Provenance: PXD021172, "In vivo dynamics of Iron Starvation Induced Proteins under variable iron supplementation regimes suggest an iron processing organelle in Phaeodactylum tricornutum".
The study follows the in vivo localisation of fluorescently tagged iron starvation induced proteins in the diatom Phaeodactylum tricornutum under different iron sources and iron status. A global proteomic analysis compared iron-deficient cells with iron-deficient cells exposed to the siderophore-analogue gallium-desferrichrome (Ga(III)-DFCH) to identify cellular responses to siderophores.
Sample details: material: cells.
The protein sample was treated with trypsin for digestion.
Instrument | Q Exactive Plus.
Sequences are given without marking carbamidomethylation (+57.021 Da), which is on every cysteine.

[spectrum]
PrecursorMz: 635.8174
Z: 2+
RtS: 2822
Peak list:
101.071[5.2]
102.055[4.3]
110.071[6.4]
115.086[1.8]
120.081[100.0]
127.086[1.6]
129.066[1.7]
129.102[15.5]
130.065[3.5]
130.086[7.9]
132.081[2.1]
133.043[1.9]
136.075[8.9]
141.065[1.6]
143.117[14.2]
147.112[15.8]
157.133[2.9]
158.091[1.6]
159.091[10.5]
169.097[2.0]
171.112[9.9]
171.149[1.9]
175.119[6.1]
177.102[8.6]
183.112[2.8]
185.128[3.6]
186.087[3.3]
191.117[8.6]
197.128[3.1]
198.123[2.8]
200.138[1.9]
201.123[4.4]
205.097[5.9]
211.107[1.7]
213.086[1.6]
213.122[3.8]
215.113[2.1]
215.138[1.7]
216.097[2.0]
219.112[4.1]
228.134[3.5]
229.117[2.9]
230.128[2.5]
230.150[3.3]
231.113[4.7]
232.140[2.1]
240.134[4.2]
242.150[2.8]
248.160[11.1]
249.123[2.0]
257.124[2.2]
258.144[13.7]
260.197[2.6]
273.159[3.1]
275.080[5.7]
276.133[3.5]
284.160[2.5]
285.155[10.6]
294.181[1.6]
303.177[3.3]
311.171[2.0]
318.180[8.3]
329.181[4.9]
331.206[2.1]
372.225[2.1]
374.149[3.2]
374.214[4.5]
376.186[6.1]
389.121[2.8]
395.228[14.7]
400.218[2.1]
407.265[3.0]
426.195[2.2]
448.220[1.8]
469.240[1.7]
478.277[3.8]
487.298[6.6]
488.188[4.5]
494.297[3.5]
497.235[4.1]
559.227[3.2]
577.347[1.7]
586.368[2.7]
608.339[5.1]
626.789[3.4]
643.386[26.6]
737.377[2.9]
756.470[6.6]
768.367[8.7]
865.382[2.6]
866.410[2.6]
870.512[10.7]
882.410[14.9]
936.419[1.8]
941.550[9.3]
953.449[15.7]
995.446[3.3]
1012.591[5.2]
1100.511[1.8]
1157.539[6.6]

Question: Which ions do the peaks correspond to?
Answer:
* 147.112 = y1
* 248.160 = y2
* 395.228 = y3
* 494.297 = y4
* 608.339 = y5
* 768.367 = y6
* 882.410 = y7
* 953.449 = y8
* 1100.511 = y9
* 1157.539 = y10
* 171.112 = b2
* 318.180 = b3
* 129.102 = y1-H2O
* 130.086 = y1-NH3
* 230.150 = y2-H2O
* 865.382 = y7-NH3
* 936.419 = y8-NH3
* 143.117 = a2
* 158.091 = internal AN-CO
* 177.102 = internal GF-CO
* 186.087 = internal AN
* 191.117 = internal FA-CO
* 205.097 = internal GF
* 219.112 = internal FA
* 231.113 = internal FT-H2O
* 249.123 = internal FT
* 275.080 = internal NC
* 276.133 = internal GFA
* 374.149 = internal CNV
* 389.121 = internal NCN
* 488.188 = internal NCNV
* 120.081 = F immonium
* 133.043 = C(cam) immonium

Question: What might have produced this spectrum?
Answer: LGFANCNVFTK
Chance of being right: 99%

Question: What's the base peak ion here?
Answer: m/z: 120.081 | Ion: F immonium | Description: the immonium ion of phenylalanine

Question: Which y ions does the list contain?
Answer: y1, y2, y3, y4, y5, y6, y7, y8, y9 and y10.